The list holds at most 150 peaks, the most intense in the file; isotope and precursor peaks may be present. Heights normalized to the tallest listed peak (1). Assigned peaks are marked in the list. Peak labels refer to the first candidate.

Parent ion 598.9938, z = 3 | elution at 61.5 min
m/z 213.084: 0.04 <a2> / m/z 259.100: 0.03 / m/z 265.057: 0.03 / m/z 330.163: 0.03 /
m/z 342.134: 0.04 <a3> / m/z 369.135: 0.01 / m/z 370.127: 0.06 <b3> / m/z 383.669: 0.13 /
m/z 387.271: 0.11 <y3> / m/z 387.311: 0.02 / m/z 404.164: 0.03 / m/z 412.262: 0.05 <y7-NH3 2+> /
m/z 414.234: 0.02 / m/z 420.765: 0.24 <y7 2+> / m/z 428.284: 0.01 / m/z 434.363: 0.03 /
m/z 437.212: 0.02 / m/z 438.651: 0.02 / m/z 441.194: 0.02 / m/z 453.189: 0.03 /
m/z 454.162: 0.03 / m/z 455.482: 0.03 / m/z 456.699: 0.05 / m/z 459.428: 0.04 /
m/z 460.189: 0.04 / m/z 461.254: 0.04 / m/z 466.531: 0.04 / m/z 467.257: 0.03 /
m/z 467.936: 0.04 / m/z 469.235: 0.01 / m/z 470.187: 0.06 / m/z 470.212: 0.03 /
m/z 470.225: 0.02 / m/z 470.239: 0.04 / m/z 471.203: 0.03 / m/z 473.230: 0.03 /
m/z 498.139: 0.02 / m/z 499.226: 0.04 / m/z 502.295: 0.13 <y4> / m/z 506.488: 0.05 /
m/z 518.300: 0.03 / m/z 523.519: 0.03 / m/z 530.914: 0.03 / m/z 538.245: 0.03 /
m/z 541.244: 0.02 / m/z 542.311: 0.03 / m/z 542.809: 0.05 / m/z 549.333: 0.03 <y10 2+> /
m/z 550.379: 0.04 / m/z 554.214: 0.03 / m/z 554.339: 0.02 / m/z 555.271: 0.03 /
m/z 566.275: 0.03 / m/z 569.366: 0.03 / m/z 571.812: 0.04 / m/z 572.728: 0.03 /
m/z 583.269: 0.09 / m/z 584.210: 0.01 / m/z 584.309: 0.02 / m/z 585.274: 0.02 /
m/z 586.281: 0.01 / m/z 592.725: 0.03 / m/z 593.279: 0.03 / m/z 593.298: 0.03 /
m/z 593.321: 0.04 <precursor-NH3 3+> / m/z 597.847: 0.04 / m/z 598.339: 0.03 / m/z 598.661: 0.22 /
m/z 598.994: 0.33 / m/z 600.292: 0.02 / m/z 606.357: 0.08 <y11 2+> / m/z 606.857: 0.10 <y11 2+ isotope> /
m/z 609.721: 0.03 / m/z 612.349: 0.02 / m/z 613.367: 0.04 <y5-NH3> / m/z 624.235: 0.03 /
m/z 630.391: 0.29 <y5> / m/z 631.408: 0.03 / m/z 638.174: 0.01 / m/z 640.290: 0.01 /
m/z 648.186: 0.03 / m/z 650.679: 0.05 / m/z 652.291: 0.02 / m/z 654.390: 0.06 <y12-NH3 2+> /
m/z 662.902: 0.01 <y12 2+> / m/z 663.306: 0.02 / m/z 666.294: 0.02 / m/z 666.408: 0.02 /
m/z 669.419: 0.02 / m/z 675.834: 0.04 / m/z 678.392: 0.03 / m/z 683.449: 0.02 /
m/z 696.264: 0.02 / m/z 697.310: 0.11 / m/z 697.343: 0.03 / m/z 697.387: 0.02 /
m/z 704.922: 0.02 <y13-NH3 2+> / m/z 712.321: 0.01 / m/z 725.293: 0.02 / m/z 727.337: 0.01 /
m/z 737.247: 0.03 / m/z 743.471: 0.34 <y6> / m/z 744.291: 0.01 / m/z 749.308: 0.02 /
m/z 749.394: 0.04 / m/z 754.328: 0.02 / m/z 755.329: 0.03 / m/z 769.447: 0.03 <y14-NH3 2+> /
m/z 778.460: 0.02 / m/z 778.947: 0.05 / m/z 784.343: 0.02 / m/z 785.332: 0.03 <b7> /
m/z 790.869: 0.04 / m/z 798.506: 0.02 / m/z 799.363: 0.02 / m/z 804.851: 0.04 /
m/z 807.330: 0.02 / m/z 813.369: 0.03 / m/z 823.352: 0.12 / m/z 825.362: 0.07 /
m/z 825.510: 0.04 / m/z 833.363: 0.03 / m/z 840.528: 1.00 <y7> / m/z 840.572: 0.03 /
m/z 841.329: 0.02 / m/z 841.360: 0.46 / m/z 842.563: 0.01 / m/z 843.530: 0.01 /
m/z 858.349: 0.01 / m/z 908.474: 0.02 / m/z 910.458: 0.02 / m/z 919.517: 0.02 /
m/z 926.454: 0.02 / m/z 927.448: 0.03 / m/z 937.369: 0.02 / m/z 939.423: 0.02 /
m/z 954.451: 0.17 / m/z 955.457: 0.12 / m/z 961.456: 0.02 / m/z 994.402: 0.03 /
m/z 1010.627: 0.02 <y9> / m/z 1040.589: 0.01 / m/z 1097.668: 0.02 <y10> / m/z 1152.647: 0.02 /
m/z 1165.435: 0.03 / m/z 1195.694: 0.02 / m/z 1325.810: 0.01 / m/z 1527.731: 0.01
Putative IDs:
  (pyro)-QEETLNSGIPIKDLVR 0.99
PTMs: cyclisation to pyroglutamate on the N-terminus; Calculated monoisotopic mass: 1793.9523 Da; Explained intensity: 36%; Bond coverage: 10 of 15; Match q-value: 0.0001; Source protein: Complement C3-like (LOC116042833, A0A8C9WYS2); Position in protein: 951-966; Observed mass: 1793.960 Da; Order taken from the database: Q1-E3, G8-I9, L14-R16

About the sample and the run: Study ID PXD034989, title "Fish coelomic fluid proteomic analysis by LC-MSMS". The sample was digested using trypsin. The spectra were recorded on timsTOF Pro.